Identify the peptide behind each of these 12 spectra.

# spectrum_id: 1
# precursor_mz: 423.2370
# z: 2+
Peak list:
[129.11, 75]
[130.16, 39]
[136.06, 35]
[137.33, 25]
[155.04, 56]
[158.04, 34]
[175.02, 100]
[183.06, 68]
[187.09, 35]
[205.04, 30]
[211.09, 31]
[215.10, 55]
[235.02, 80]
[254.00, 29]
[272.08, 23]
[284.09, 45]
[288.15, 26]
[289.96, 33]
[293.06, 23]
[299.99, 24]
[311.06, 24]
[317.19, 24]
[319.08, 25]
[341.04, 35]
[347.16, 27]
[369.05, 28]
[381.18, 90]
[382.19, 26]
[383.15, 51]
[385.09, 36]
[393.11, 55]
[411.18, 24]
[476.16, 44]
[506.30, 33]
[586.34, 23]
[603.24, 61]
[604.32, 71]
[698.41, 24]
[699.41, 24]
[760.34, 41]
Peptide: FGLFPHK
Certainty: very strong, 98%
Alternative assignments: none close
Elemental formula: C43H60N10O8; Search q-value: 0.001; Protein match: Glycine betaine/L-proline ABC transporter, ATPase subunit (Tery_4109, Q10XA7); Organism: Trichodesmium erythraeum; Measured neutral mass: 844.459 Da
Labelled peaks:
381.18,y3
129.11,y1-H2O
284.09,y2
187.09,b2-H2O
289.96,a3
205.04,b2
382.19,y3 M+1
299.99,b3-H2O
699.41,b6
698.41,y6

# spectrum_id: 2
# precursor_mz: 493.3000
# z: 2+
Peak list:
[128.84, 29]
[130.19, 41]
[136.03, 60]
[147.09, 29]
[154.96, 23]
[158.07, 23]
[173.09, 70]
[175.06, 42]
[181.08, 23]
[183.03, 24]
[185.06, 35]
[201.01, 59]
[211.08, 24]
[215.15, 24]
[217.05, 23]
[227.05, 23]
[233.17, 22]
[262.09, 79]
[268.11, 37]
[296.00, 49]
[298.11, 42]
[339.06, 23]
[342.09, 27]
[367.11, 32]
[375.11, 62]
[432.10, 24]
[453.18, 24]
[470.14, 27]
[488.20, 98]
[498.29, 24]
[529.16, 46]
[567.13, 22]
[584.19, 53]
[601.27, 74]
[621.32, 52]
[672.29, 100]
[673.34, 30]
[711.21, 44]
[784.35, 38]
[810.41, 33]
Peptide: EAIAILLDK
Certainty: very strong, 99%
Alternative assignments: none close
Elemental formula: C45H80N10O14; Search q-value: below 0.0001; Protein match: DGQHR domain-containing protein (Tery_1933, Q113Y6); Organism: Trichodesmium erythraeum; Measured neutral mass: 984.585 Da
Labelled peaks:
672.29,y6
488.20,y4
262.09,y2
601.27,y5
173.09,a2
375.11,y3
201.01,b2
296.00,b3-H2O
367.11,b4-H2O
673.34,y6 M+1
147.09,y1
470.14,y4-H2O or a5
183.03,b2-H2O
498.29,b5

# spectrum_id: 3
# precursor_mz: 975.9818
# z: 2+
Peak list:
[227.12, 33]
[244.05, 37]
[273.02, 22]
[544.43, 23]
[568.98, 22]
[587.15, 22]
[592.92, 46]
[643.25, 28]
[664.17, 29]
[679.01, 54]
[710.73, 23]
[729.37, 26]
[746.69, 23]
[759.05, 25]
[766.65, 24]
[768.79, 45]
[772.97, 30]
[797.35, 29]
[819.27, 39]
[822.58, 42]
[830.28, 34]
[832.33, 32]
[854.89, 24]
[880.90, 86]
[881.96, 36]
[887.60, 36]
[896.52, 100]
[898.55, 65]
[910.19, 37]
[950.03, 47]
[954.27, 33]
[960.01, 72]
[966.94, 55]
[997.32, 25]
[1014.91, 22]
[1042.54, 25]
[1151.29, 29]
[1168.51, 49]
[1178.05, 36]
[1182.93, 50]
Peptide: ILENWQGINNYSSSTPK
Certainty: strong, 90%
Alternative assignments: none close
Elemental formula: C86H131N23O29; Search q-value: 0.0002; Protein match: Peptidase U61, LD-carboxypeptidase A (Tery_5012, Q10V00); Organism: Trichodesmium erythraeum; Measured neutral mass: 1949.949 Da
Labelled peaks:
966.94,precursor-H2O++
244.05,y2
954.27,b8
227.12,b2
997.32,y9

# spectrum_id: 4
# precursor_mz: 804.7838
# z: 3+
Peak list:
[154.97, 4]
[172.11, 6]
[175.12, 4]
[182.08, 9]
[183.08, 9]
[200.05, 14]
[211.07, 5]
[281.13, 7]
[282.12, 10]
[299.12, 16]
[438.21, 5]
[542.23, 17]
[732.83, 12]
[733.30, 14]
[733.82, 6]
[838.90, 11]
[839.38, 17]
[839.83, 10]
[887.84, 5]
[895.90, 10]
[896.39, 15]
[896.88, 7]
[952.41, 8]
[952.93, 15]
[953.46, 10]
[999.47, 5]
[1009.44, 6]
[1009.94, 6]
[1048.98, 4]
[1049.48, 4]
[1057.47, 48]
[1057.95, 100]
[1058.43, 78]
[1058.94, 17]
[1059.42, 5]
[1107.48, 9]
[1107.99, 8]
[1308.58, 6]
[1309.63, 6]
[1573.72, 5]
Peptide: QAVPLLNPDRPLVGTGLEPQAAR
Certainty: very strong, 99%
Alternative assignments: none close
Elemental formula: C106H178N32O32; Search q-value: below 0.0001; Protein match: DNA-directed RNA polymerase subunit beta (rpoB, Q110H1); Organism: Trichodesmium erythraeum; Measured neutral mass: 2411.330 Da
Labelled peaks:
1057.95,y20++
839.38,y16++
542.23,y5
299.12,b3
952.93,y18++
896.39,y17++
733.30,y14++
200.05,b2
282.12,b3-NH3
182.08,b2-H2O
1107.48,y21++
281.13,b3-H2O
1009.44,y19++
172.11,a2
1309.63,y13 M+1
1308.58,y13
999.47,y10
175.12,y1

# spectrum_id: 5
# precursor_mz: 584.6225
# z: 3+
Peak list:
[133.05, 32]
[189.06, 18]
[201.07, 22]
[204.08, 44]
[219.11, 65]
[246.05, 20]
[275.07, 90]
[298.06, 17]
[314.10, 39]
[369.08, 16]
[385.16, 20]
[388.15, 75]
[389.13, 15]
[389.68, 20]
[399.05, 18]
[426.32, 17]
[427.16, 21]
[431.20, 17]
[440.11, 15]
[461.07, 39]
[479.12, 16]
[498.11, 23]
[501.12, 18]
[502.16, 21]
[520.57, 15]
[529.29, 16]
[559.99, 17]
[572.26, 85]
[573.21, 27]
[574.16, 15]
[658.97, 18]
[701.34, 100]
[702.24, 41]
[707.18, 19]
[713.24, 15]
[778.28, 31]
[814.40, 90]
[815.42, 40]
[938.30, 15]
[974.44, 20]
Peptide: VFDSEEAC(cam)LEAILAGK
Certainty: very strong, 99%
Alternative assignments: none close
Elemental formula: C76H122N18O27S; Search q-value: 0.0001; Protein match: Dihydroxy-acid dehydratase (ilvD, Q11AD1); Organism: Trichodesmium erythraeum; Measured neutral mass: 1750.846 Da
Labelled peaks:
701.34,y7
275.07,y3
814.40,y8
572.26,y6
388.15,y4
219.11,a2
204.08,y2
702.24,y7 M+1
815.42,y8 M+1
778.28,b7
573.21,y6 M+1
389.68,b7++
974.44,y9
707.18,b6
501.12,y5
431.20,b4-H2O
938.30,b8
389.13,y4 M+1

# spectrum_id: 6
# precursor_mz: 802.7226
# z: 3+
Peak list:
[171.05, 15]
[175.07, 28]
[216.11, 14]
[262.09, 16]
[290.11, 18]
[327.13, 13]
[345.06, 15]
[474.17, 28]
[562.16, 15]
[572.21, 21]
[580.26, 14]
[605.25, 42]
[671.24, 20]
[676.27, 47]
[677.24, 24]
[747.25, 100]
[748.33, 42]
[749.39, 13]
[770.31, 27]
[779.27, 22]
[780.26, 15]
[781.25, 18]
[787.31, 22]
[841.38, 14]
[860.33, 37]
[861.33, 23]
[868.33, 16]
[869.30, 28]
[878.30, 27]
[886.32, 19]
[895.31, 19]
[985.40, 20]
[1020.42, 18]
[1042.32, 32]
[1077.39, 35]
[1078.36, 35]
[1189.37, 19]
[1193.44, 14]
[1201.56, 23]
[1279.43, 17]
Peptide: NTPFQQAVVAASDGC(cam)IAAMAIDR
Certainty: very strong, 99%
Alternative assignments: none close
Elemental formula: C101H164N30O34S2; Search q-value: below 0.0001; Protein match: Thioredoxin-disulfide reductase (Tery_1699, Q114W0); Organism: Trichodesmium erythraeum; Measured neutral mass: 2405.146 Da
Labelled peaks:
747.25,y7
676.27,y6
748.33,y7 M+1
605.25,y5
860.33,y8
1077.39,y10
175.07,y1
869.30,b8-NH3
474.17,y4
770.31,b7-NH3
677.24,y6 M+1
861.33,y8 M+1
787.31,b7
985.40,b9
886.32,b8
1020.42,y9
290.11,y2
1279.43,y12
868.33,b8-H2O
216.11,b2

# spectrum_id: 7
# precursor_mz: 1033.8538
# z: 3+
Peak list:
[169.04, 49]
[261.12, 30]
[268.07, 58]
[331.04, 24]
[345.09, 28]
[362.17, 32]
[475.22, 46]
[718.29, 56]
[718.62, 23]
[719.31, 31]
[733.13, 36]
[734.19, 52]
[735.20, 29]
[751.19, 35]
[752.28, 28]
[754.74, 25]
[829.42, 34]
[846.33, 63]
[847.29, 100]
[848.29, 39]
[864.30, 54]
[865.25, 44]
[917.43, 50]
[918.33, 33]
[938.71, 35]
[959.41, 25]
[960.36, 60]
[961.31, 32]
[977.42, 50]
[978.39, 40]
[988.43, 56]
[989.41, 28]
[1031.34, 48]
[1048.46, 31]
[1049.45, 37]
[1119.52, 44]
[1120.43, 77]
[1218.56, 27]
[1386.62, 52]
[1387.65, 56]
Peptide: QQDHLELIASENFTSPAVMAAQGSVLTNK
Certainty: very strong, 99%
Alternative assignments: none close
Elemental formula: C133H215N37O46S; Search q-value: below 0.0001; Protein match: Serine hydroxymethyltransferase (glyA, Q111H1); Organism: Trichodesmium erythraeum; Measured neutral mass: 3098.540 Da
Labelled peaks:
847.29,b7-NH3
846.33,y8
960.36,b8-NH3
1387.65,y14 M+1
988.43,y10
718.29,y7
864.30,b7
734.19,b6-NH3
1386.62,y14
977.42,b8
917.43,y9
475.22,y4
1119.52,y11
978.39,b8 M+1
848.29,b7-NH3 M+1
751.19,b6
362.17,y3
961.31,b8-NH3 M+1
1048.46,b9
261.12,y2
735.20,b6-NH3 M+1
345.09,y3-NH3
989.41,y10 M+1
1218.56,y12
754.74,b13-H2O++ or b13-NH3++
959.41,b8-H2O
331.04,y6++

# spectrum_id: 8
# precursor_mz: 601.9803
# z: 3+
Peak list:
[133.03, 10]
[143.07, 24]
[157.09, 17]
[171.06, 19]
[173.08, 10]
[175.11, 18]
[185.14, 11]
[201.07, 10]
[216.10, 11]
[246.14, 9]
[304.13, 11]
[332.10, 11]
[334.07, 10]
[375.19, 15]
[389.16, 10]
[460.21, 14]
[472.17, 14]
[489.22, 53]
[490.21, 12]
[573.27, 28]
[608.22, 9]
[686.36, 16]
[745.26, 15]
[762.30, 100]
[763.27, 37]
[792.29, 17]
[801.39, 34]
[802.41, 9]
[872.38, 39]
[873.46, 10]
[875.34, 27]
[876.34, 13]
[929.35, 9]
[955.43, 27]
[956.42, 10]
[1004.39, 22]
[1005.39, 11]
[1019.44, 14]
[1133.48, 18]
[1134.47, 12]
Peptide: AVATQSLEELC(cam)INSIR
Certainty: very strong, 99%
Alternative assignments: none close
Elemental formula: C75H130N22O27S; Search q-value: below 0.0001; Protein match: Transketolase (Tery_0450, Q119B5); Organism: Trichodesmium erythraeum; Measured neutral mass: 1802.919 Da
Labelled peaks:
762.30,y6
489.22,y4
763.27,y6 M+1
875.34,y7
143.07,a2
1004.39,y8
171.06,b2
1133.48,y9
175.11,y1
157.09,y1-H2O
745.26,y6-NH3
375.19,y3
472.17,y4-NH3
876.34,y7 M+1
1134.47,y9 M+1
490.21,y4 M+1
1005.39,y8 M+1
929.35,b9

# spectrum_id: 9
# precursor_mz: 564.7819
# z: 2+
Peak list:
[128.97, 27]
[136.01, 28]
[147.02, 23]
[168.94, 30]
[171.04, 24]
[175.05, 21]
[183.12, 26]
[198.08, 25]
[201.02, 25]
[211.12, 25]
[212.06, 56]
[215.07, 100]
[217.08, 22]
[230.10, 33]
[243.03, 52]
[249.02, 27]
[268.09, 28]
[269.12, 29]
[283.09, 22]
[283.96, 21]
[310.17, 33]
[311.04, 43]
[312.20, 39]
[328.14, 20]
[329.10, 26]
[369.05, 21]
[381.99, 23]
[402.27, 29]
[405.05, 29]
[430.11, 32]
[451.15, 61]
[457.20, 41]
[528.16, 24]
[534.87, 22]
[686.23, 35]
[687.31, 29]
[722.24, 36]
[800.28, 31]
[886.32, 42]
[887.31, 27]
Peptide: LEEATQFYK
Certainty: very strong, 99%
Alternative assignments: none close
Elemental formula: C52H77N11O17; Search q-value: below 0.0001; Protein match: Methyltransferase FkbM family (Tery_1251, Q116H8); Organism: Trichodesmium erythraeum; Measured neutral mass: 1127.549 Da
Labelled peaks:
215.07,a2
243.03,b2
886.32,y7
457.20,y3
686.23,y5
310.17,y2
136.01,imm. Y
128.97,y1-H2O
887.31,y7 M+1
147.02,y1

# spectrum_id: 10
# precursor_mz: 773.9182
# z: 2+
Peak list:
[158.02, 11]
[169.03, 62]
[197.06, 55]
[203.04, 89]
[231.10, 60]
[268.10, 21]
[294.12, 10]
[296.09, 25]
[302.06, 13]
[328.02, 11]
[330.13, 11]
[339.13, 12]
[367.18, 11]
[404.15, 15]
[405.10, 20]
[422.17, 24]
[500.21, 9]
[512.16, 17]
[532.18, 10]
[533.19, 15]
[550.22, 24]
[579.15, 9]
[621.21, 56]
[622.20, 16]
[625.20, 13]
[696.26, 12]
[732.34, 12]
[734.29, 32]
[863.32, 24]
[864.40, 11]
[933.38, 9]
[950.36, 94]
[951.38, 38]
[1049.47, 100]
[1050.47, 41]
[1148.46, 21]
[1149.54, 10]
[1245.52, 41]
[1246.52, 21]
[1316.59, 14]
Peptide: MVAPVVSEIAQQFK
Certainty: very strong, 99%
Alternative assignments: none close
Elemental formula: C70H115N17O20S; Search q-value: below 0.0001; Protein match: Thioredoxin (Tery_3311, Q10ZA9); Organism: Trichodesmium erythraeum; Measured neutral mass: 1545.822 Da
Labelled peaks:
1049.47,y9
950.36,y8
203.04,a2
231.10,b2
621.21,y5
1050.47,y9 M+1
1245.52,y11
951.38,y8 M+1
734.29,y6
863.32,y7
550.22,y4
422.17,y3
1148.46,y10
1246.52,y11 M+1
405.10,y3-NH3
622.20,y5 M+1
533.19,y4-NH3
404.15,y3-H2O
1316.59,y12
302.06,b3
864.40,y7 M+1
532.18,y4-H2O
1149.54,y10 M+1
294.12,y2
579.15,b6-H2O
933.38,y8-NH3

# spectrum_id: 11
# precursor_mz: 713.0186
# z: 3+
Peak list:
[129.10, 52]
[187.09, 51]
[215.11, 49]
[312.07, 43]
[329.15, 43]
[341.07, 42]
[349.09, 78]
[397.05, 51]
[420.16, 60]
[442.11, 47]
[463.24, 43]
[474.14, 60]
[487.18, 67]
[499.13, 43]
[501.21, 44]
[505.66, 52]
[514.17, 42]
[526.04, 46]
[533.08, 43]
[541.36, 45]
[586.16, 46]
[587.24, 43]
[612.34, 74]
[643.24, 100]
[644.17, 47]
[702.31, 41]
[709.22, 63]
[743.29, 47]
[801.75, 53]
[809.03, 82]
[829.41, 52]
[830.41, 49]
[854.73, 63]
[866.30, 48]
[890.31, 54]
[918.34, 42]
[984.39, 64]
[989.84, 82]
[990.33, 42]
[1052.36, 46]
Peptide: LGEAAATIANSSQDFQIASDK
Certainty: strong, 90%
Alternative assignments: none close
Elemental formula: C90H145N25O35; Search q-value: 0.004; Protein match: MotA/TolQ/ExbB proton channel domain-containing protein (Tery_2737, Q111A3); Organism: Trichodesmium erythraeum; Measured neutral mass: 2136.034 Da
Labelled peaks:
349.09,y3
984.39,y19++
420.16,y4
129.10,y1-H2O
442.11,b5
533.08,y5

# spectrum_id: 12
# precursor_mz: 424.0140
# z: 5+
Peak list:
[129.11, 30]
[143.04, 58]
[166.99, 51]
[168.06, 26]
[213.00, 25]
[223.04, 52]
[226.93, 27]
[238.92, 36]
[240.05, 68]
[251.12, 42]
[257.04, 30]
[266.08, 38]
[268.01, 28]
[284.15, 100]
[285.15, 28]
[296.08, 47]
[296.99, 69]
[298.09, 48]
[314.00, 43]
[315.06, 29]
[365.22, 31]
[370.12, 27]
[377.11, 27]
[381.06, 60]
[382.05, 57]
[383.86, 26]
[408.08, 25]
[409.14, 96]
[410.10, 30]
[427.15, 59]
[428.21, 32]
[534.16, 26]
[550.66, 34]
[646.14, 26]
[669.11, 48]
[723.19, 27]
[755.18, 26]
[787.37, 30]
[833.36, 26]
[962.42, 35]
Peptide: QQGIVEMMTHGLEQHLHK
Certainty: strong, 90%
Alternative assignments: none close
Elemental formula: C90H146N28O27S2; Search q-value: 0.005; Protein match: Co-chaperone DjlA N-terminal domain-containing protein (Tery_1040, Q117B2); Organism: Trichodesmium erythraeum; Measured neutral mass: 2115.034 Da
Labelled peaks:
284.15,y2
409.14,b4-H2O
427.15,b4
296.08,b3-H2O
314.00,b3
266.08,y2-H2O
257.04,b2
410.10,b4-H2O M+1
129.11,y1-H2O or b2++
268.01,y4++
534.16,y4

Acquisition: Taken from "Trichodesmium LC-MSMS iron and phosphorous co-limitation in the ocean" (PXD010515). Species sampled: Trichodesmium erythraeum IMS101. The proteins were cleaved with trypsin. Acquired on Orbitrap Fusion. Fragment masses are of low resolution, good to about 0.5 m/z.